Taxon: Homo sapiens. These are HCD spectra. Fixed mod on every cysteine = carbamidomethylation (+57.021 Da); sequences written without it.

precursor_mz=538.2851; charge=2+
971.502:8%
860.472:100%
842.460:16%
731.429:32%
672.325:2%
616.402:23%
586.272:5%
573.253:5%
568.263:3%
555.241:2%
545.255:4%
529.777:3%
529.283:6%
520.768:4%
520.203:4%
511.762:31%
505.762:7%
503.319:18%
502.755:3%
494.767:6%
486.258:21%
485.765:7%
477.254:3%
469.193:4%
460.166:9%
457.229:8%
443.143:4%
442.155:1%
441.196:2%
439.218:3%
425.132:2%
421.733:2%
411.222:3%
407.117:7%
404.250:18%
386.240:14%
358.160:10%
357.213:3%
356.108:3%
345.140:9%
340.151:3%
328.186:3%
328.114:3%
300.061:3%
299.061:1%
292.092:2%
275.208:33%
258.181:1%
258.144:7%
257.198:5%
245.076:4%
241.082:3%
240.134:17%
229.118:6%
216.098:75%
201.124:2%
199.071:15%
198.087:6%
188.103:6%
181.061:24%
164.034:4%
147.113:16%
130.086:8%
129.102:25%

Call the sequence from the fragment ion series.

Given a precursor m/z of 538.2851 and a charge of 2+, the neutral mass equals 1074.556 Da.

y ladder, starting at 19.018 for water plus a proton, read from the C-terminus:
y1 147.113: +128.095 = K
y2 275.208: +128.095 = K
y3 404.250: +129.042 = E
y4 503.319: +99.069 = V
y5 616.402: +113.083 = L/I
y6 731.429: +115.027 = D
y7 860.472: +129.043 = E
Last y -> MH+ (whole peptide): 215.09 = maybe N + T, or Q + S; order not shown

b ions: N-terminus first, starting mass one proton (1.007):
b2 216.098: +215.091 = maybe N + T, or Q + S; order not shown
b3 345.140: +129.042 = E
b4 460.166: +115.026 = D
b5 573.253: +113.087 = L/I
b6 672.325: +99.072 = V
Delta mass, final b ion to full peptide (MH+ minus water): 385.23 = a stretch that the mass alone does not identify

Together the steps give <215.091>EDLVEKK, with each open stretch written as its mass. Leu and Ile weigh the same, so both are written L.

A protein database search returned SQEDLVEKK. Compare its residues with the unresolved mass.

Gap 215.091 -> SQ (215.091)
The whole peptide comes to 1074.556 Da, against 1074.556 measured.

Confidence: almost certain
Assignments: y1-H2O+ (129.102) | y1-NH3+ (130.086) | y1+ (147.113) | a2+ (188.103) | b2-H2O+ (198.087) | b2-NH3+ (199.071) | internal DL-CO (201.124) | b2+ (216.098) | internal DL (229.118) | internal EK-H2O (240.134) | internal ED (245.076) | y2-H2O+ (257.198) | internal EK (258.144) | y2-NH3+ (258.181) | y2+ (275.208) | b3-NH3+ (328.114) | internal DLV (328.186) | internal EDL-H2O (340.151) | b3+ (345.140) | y6-H2O++ (357.213) | internal EDL (358.160) | y3-H2O+ (386.240) | y3+ (404.250) | y7-H2O++ (421.733) | b4-H2O+ (442.155) | b4-NH3+ (443.143) | internal EDLV (457.229) | b4+ (460.166) | y8-H2O++ (485.765) | y8-NH3++ (486.258) | y8++ (494.767) | y4+ (503.319) | precursor-H2O++ (529.283) | precursor-NH3++ (529.777) | a5+ (545.255) | b5-H2O+ (555.241) | b5+ (573.253) | y5+ (616.402) | b6+ (672.325) | y6+ (731.429) | y7-H2O+ (842.460) | y7+ (860.472) | y8-NH3+ (971.502)